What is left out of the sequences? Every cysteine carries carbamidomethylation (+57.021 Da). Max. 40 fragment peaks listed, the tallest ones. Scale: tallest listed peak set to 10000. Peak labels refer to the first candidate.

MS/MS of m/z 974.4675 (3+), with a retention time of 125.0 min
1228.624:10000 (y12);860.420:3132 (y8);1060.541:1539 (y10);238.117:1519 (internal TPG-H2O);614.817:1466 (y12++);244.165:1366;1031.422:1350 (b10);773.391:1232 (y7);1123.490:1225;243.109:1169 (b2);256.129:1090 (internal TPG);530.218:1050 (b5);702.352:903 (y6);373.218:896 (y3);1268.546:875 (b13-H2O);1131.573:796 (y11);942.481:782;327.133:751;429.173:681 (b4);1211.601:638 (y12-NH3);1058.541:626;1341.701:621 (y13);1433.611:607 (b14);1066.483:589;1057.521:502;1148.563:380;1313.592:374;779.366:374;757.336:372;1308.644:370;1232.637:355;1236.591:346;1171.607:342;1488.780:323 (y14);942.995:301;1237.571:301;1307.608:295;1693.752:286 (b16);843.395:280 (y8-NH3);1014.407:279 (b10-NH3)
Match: NQGETPTSDTPGTFFLPASLSANNTPTR
Probability correct: 90%
Chemical formula: C125H193N35O46
Monoisotopic mass: 2920.3839 Da
Share of listed intensity explained: 76%
Bond coverage: 13 of 27
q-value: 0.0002
From protein: Cell division cycle protein 23 homolog (Cdc23, Q8BGZ4)
Position in protein: 558-585
Taxon: Mus musculus
Observed mass: 2920.381 Da
Order not shown by the fragments: N1-Q2, G3-E4, P6-T10, P11-F14, S19-L20, N23-T25, P26-R28

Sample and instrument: The sample originates from Mus musculus. Conditions of this sample: material: whole brain; genotype: wild type (Grb2 fl/fl control). Proteolytic enzyme: trypsin. The mass spectrometer used was Q Exactive Plus, with HCD as the fragmentation method.